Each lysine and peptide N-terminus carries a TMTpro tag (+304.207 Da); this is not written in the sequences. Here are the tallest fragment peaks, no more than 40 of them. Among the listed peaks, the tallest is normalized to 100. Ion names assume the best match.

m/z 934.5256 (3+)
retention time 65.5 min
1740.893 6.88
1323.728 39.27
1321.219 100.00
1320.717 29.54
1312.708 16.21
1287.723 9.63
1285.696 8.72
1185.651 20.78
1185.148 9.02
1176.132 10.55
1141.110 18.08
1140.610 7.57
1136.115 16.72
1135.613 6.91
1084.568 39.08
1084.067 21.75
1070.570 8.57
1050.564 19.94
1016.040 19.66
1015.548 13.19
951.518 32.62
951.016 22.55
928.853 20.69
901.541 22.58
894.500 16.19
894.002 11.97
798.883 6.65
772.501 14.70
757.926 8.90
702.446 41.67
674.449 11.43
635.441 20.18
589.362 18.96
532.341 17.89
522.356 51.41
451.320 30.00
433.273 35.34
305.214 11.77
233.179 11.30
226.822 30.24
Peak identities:
451.320,y1
522.356,y2
635.441,y3
772.501,y4
901.541,y5
1287.723,y9
894.002,y13 2+
1050.564,y16 2+
1135.613,y18 2+
1185.148,y19 2+
433.273,b1
532.341,b2
589.362,b3
702.446,b4
757.926,b11 2+
951.016,b15 2+
1084.067,b17 2+
1140.610,b18 2+
1176.132,b19 2+
674.449,a4
928.853,p-NH3 3+
305.214,cleaved tag
894.500,y13 2+ isotope
951.518,b15 2+ isotope
1084.568,b17 2+ isotope
1136.115,y18 2+ isotope
1141.110,b18 2+ isotope
1185.651,y19 2+ isotope
Best candidate: QVGIPSELRTEGLTDEHIAK
ID confidence: high, 99%
Error: -1.1 ppm
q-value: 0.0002
Protein match: Small ribosomal subunit protein uS13 (rpsM, Q6MJ33)
Protein positions: 36-55
Organism: Bdellovibrio bacteriovorus
Measured neutral mass: 2800.555 Da
Order taken from the database: P5-E7, L8-E11, G12-D15

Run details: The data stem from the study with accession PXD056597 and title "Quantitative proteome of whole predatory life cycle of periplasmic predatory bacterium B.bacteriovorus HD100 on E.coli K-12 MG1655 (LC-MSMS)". The sample derives from Bdellovibrio bacteriovorus HD100. Proteins were subjected to digestion with trypsin. What were the spectra measured on? Orbitrap Fusion Lumos.